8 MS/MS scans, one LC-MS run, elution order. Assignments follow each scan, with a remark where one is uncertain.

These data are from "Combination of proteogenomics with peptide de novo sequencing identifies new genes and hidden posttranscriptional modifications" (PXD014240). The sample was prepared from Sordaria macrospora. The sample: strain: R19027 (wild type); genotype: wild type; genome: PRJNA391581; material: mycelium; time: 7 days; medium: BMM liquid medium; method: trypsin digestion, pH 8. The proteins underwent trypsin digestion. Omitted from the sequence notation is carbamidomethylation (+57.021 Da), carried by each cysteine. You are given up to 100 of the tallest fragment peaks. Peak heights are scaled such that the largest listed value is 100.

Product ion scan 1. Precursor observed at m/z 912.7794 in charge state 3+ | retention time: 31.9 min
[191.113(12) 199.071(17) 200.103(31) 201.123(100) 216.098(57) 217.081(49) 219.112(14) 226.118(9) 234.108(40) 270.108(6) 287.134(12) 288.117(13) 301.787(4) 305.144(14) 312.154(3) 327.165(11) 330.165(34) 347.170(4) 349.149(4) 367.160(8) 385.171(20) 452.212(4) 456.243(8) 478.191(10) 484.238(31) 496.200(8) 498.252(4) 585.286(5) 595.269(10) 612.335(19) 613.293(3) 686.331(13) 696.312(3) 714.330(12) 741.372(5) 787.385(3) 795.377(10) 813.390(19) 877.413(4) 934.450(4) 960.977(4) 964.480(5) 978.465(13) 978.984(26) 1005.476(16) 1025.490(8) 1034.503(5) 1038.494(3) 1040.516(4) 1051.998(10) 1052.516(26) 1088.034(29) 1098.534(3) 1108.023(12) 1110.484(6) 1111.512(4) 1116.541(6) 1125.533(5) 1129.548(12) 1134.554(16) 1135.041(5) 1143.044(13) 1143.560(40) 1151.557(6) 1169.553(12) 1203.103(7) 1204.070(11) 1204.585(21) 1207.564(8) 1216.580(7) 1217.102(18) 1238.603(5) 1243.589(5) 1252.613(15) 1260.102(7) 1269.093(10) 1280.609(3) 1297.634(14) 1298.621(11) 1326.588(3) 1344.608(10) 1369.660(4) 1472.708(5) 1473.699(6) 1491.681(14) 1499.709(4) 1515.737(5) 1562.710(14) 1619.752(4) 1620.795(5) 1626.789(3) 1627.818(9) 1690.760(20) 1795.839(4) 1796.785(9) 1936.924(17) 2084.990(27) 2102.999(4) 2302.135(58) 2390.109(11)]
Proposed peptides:
* TVEPASEVKPTTEEKPQTSSSAFAQS (very strong)
Assigned peaks: b2+ = 201.123, y2-H2O+ = 216.098, y2-NH3+ = 217.081, y2+ = 234.108, y3-H2O+ = 287.134, y3-NH3+ = 288.117, y3+ = 305.144, b3-H2O+ = 312.154, PQT internal = 327.165, b3+ = 330.165, FAQ internal = 347.170, EPAS internal = 385.171, y4+ = 452.212, EEKP internal = 484.238, b5+ = 498.252, b6+ = 585.286, PASEVK internal = 612.335, a7+ = 686.331, b7-H2O+ = 696.312, b7+ = 714.330, b8-H2O+ = 795.377, b8+ = 813.390, b21-H2O++ = 1098.534, y11+ = 1110.484, y21-NH3++ = 1111.512, b22-NH3++ = 1134.554, b22++ = 1143.044, y23++ = 1204.070, b23++ = 1216.580, y12+ = 1238.603, b24-NH3++ = 1243.589, y24-NH3++ = 1260.102, b13+ = 1369.660, y17+ = 1795.839, y23-NH3+ = 2390.109

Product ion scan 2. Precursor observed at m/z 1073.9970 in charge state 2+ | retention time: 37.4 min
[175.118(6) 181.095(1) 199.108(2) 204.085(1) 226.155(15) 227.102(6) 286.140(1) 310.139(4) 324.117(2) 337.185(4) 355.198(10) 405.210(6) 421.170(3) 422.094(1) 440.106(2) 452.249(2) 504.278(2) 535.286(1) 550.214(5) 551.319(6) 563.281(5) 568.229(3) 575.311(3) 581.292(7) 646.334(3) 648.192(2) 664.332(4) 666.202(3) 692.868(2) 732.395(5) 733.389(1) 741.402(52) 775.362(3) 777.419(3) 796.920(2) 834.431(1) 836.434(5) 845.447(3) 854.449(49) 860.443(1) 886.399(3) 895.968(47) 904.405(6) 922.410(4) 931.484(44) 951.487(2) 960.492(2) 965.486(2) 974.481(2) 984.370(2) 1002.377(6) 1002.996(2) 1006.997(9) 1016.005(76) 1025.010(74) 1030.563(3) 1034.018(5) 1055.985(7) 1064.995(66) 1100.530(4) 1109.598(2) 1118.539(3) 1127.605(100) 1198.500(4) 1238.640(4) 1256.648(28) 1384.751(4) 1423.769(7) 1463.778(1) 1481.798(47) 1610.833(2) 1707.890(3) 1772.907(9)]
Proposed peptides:
* EET(+79.97)PEPKEPVPTSAAVTER (very strong)
Assigned peaks: y1+ = 175.118, PT-H2O internal = 181.095, PT internal = 199.108, PK internal = 226.155, PE internal = 227.102, PTS internal = 286.140, EPK-H2O internal = 337.185, EPK internal = 355.198, y3+ = 405.210, b3-H2O+ = 422.094, b3+ = 440.106, PEPK internal = 452.249, y4+ = 504.278, PKEPV internal = 551.319, b5-H3PO4+ = 568.229, y5+ = 575.311, PEPKE internal = 581.292, b5-H2O+ = 648.192, b5+ = 666.202, y14-H2O++ = 732.395, y7+ = 733.389, y14++ = 741.402, y15-H2O++ = 796.920, y8+ = 834.431, y16-H2O++ = 845.447, y16++ = 854.449, y17-H3PO4++ = 895.968, y9+ = 931.484, y18-H3PO4++ = 960.492, b8-H2O+ = 1002.377, precursor-H3PO4++ = 1025.010, precursor-H2O++ = 1064.995, y11-H2O+ = 1109.598, b10-H3PO4+ = 1118.539, y11+ = 1127.605, b10-H2O+ = 1198.500, y12-H2O+ = 1238.640, y12+ = 1256.648, y13+ = 1384.751, y14-H2O+ = 1463.778, y14+ = 1481.798, y15+ = 1610.833, y16+ = 1707.890

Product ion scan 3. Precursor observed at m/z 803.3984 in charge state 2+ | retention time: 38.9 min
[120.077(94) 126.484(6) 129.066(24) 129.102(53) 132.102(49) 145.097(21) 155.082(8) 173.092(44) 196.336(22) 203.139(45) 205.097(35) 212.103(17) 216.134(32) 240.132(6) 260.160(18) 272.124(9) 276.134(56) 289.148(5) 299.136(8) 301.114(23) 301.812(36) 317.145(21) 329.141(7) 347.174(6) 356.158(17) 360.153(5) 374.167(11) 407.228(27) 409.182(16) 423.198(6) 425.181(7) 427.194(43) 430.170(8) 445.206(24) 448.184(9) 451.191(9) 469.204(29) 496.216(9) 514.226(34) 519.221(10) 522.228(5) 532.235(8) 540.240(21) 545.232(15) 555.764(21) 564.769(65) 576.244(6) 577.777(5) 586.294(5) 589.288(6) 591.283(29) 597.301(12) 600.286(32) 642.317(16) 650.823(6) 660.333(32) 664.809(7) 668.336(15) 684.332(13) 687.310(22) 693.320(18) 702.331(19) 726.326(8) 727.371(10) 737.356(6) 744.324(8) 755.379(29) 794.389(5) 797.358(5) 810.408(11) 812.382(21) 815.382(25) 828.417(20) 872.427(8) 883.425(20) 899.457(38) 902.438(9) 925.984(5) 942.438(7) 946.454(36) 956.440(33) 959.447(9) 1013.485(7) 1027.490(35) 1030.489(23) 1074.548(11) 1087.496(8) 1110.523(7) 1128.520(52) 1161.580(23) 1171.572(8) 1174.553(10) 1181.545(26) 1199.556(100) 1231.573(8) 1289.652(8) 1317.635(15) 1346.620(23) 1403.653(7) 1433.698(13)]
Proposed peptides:
* ATGSGASKPAAGGDAFGAL (very strong)
Assigned peaks: GA internal = 129.066, y1+ = 132.102, a2+ = 145.097, b2-H2O+ = 155.082, b2+ = 173.092, y2+ = 203.139, FG internal = 205.097, b3-H2O+ = 212.103, SK internal = 216.134, PAA internal = 240.132, y3+ = 260.160, AFG internal = 276.134, b4-H2O+ = 299.136, AGGD internal = 301.114, b4+ = 317.145, AFGA internal = 347.174, b5-H2O+ = 356.158, b5+ = 374.167, y4+ = 407.228, b6-H2O+ = 427.194, b6+ = 445.206, PAAGGD internal = 469.204, b7-H2O+ = 514.226, b7+ = 532.235, b14-H2O++ = 555.764, b14++ = 564.769, b15-H2O++ = 591.283, b15++ = 600.286, b8-H2O+ = 642.317, b8+ = 660.333, b16-H2O++ = 664.809, b17-H2O++ = 693.320, b17++ = 702.331, precursor-H2O++ = 794.389, b10-H2O+ = 810.408, b10+ = 828.417, b11+ = 899.457, y11+ = 946.454, b13+ = 1013.485, y12+ = 1074.548, b14-H2O+ = 1110.523, b14+ = 1128.520, y13+ = 1161.580, a15+ = 1171.572, b15-H2O+ = 1181.545, b15+ = 1199.556, y15+ = 1289.652, b16+ = 1346.620, b17+ = 1403.653, y17+ = 1433.698

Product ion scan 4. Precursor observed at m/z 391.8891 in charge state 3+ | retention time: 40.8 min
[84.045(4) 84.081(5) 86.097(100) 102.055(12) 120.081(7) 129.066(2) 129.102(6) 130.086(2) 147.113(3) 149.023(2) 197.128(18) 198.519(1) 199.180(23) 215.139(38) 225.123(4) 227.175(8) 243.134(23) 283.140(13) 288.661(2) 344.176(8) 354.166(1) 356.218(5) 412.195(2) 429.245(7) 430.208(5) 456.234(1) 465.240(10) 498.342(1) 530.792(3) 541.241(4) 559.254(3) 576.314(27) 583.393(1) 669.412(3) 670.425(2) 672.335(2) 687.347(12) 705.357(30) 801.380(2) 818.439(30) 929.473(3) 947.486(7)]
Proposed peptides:
* ILEIEFD(-18.01)GKK (strong)
Assigned peaks: Imm-E-H2O = 84.045, Imm-K-NH3 = 84.081, Imm-L/I = 86.097, Imm-E = 102.055, Imm-F = 120.081, y1-H2O+ = 129.102, y1-NH3+ = 130.086, y1+ = 147.113, a2+ = 199.180, LE-CO internal = 215.139, LE-H2O internal = 225.123, b2+ = 227.175, LE internal = 243.134, D(-18.01)GK internal = 283.140, y5++ = 288.661, y6-H2O++ = 344.176, b3+ = 356.218, y4+ = 429.245, FD(-18.01)GK internal = 430.208, y8-H2O++ = 465.240, y9++ = 530.792, y5+ = 576.314, y6-H2O+ = 687.347, y6+ = 705.357, y7+ = 818.439, y8-H2O+ = 929.473, y8+ = 947.486

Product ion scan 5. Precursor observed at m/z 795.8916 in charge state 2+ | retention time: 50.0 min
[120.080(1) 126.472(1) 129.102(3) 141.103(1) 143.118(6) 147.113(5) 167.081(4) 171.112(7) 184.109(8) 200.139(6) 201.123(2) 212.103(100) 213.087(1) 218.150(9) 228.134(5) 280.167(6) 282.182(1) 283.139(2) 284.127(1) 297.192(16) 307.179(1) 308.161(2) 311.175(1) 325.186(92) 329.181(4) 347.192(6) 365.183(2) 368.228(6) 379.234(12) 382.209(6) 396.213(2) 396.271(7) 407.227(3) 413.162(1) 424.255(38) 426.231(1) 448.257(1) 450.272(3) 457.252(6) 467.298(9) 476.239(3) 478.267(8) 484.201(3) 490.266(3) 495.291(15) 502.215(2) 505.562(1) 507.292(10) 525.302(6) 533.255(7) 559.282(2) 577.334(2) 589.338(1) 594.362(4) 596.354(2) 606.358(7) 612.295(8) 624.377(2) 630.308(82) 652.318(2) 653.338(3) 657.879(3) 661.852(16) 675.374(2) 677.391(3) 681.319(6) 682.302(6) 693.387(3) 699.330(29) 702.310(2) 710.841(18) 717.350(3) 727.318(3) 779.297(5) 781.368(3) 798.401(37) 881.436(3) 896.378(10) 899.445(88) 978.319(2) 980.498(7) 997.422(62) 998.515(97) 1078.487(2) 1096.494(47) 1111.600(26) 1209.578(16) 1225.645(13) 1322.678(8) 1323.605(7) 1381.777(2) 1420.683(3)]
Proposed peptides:
* VAPNIVTVS(+79.97)PGEEAK (very strong)
Assigned peaks: y1-H2O+ = 129.102, a2+ = 143.118, y1+ = 147.113, b2+ = 171.112, PN-CO internal = 184.109, y2-H2O+ = 200.139, y2-NH3+ = 201.123, PN internal = 212.103, y2+ = 218.150, NI internal = 228.134, APN internal = 283.139, PGE internal = 284.127, PNI internal = 325.186, y3-H2O+ = 329.181, y3+ = 347.192, b4-NH3+ = 365.183, b4+ = 382.209, PNIV internal = 424.255, a5+ = 467.298, y4+ = 476.239, b5-NH3+ = 478.267, PGEEA internal = 484.201, b5+ = 495.291, PNIVT internal = 525.302, y5+ = 533.255, b6-NH3+ = 577.334, b6+ = 594.362, y6-H2O+ = 612.295, PNIVTV internal = 624.377, y6+ = 630.308, y13-H3PO4++ = 661.852, b7-H2O+ = 677.391, y7-H3PO4+ = 699.330, y13++ = 710.841, y7-H2O+ = 779.297, y8-H3PO4+ = 798.401, y8+ = 896.378, y9-H3PO4+ = 899.445, y9+ = 997.422, y10-H3PO4+ = 998.515, y10-H2O+ = 1078.487, y10+ = 1096.494, y11-H3PO4+ = 1111.600, y11+ = 1209.578, y12-H3PO4+ = 1225.645, y13-H3PO4+ = 1322.678, y12+ = 1323.605, y13+ = 1420.683

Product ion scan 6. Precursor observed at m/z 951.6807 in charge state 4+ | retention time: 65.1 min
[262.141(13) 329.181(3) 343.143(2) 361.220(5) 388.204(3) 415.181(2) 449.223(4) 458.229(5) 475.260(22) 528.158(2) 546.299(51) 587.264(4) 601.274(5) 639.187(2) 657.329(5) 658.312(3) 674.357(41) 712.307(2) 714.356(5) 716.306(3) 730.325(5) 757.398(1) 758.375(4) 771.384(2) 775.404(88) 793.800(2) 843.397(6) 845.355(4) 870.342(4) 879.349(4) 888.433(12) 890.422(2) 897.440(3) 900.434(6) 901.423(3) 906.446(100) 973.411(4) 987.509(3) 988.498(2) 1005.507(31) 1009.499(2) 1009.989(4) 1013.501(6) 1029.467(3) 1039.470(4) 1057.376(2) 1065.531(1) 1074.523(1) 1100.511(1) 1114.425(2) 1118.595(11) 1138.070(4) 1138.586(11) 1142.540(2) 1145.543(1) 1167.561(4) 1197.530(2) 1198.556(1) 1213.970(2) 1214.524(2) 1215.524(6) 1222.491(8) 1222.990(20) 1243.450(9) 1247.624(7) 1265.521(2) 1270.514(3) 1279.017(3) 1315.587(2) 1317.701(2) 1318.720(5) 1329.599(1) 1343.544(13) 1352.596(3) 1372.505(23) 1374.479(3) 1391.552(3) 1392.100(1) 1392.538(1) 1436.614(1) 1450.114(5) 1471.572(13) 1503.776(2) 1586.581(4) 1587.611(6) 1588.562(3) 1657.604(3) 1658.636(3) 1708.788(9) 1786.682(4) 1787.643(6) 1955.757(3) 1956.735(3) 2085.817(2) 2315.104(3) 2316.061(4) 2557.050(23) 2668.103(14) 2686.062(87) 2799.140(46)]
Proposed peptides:
* AKEEEEED(-18.01)DGEEVDAEGIEDKDIELVMTQANVSR (weak)
* AKEEEEEDD(-18.01)GEEVDAEGIEDKDIELVMTQANVSR (weak)
Same sequence; the site is what is uncertain.
Assigned peaks (first sequence): b3+ = 329.181, y3+ = 361.220, y7++ = 388.204, GEEV internal = 415.181, b4+ = 458.229, y4+ = 475.260, y5+ = 546.299, b5+ = 587.264, y6-NH3+ = 657.329, y6+ = 674.357, b6+ = 716.306, y7-H2O+ = 757.398, y7-NH3+ = 758.375, y7+ = 775.404, b14++ = 793.800, b7+ = 845.355, y8-H2O+ = 888.433, y24+++ = 897.440, y8+ = 906.446, y9-H2O+ = 987.509, y9-NH3+ = 988.498, y9+ = 1005.507, y18++ = 1009.499, b9+ = 1057.376, y19-NH3++ = 1065.531, b10+ = 1114.425, y10+ = 1118.595, b22-NH3++ = 1213.970, b22++ = 1222.491, b22++ M+1 = 1222.990, b11+ = 1243.450, y11+ = 1247.624, b23-NH3++ = 1270.514, b23++ = 1279.017, b24++ = 1343.544, b12+ = 1372.505, b13+ = 1471.572, b14+ = 1586.581, b15+ = 1657.604, b16+ = 1786.682, b19+ = 2085.817, y21-H2O+ = 2315.104, y21-NH3+ = 2316.061, b23+ = 2557.050, b24-H2O+ = 2668.103, b24+ = 2686.062, b25+ = 2799.140

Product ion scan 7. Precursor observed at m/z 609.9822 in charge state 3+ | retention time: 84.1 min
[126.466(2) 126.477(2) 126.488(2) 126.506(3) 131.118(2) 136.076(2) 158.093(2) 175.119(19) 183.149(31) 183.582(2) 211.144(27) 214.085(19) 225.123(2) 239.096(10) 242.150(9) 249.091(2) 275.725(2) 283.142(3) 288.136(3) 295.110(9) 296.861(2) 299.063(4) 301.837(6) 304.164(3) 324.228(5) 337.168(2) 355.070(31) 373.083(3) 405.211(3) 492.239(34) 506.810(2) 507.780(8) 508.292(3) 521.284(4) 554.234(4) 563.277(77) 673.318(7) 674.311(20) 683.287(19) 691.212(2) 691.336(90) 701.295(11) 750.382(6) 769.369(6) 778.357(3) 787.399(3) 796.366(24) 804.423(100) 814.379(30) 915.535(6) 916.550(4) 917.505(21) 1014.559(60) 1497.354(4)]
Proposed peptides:
* FM(+15.99)TSAFLPLLQASTER (very strong)
Assigned peaks: y1-NH3+ = 158.093, y1+ = 175.119, LP-CO internal = 183.149, LP internal = 211.144, LQ internal = 242.150, M(+15.99)T internal = 249.091, b2+ = 295.110, y2+ = 304.164, LPL internal = 324.228, y6-H2O++ = 337.168, y3+ = 405.211, y4+ = 492.239, y9++ = 507.780, b5+ = 554.234, y5+ = 563.277, y6-H2O+ = 673.318, y6-NH3+ = 674.311, b6-H2O+ = 683.287, y6+ = 691.336, b6+ = 701.295, b7-CH4SO+ = 750.382, y7-NH3+ = 787.399, b7-H2O+ = 796.366, y7+ = 804.423, b7+ = 814.379, y8+ = 917.505, y9+ = 1014.559

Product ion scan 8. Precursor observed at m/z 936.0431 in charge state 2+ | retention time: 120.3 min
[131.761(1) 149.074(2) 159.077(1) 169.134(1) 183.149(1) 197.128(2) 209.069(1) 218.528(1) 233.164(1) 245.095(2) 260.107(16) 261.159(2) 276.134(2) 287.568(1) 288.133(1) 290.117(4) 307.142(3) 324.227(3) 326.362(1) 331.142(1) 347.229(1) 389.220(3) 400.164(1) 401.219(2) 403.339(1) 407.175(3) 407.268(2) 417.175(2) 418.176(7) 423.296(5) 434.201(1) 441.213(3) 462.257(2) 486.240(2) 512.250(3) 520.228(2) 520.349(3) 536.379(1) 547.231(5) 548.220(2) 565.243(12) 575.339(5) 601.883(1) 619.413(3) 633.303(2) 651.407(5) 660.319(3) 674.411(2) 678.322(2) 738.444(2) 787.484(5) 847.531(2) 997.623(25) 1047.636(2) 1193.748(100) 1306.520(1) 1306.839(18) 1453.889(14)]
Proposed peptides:
* SAMQFLPVPILVLDSLK (very strong)
Assigned peaks: b2+ = 159.077, PV-CO internal = 169.134, PV internal = 197.128, FL-CO internal = 233.164, MQ internal = 260.107, FL internal = 261.159, QF internal = 276.134, b3+ = 290.117, PIL internal = 324.227, AMQ internal = 331.142, y3+ = 347.229, QFL internal = 389.220, b4-H2O+ = 400.164, MQF internal = 407.175, LPVP internal = 407.268, b4+ = 418.176, VPIL internal = 423.296, y4+ = 462.257, PVPIL internal = 520.349, PILVL internal = 536.379, b5-H2O+ = 547.231, b5-NH3+ = 548.220, b5+ = 565.243, y5+ = 575.339, PVPILV internal = 619.413, PILVLD internal = 651.407, b6-H2O+ = 660.319, y6+ = 674.411, b6+ = 678.322, y7+ = 787.484, y9+ = 997.623, y11+ = 1193.748, y12+ = 1306.839, y13+ = 1453.889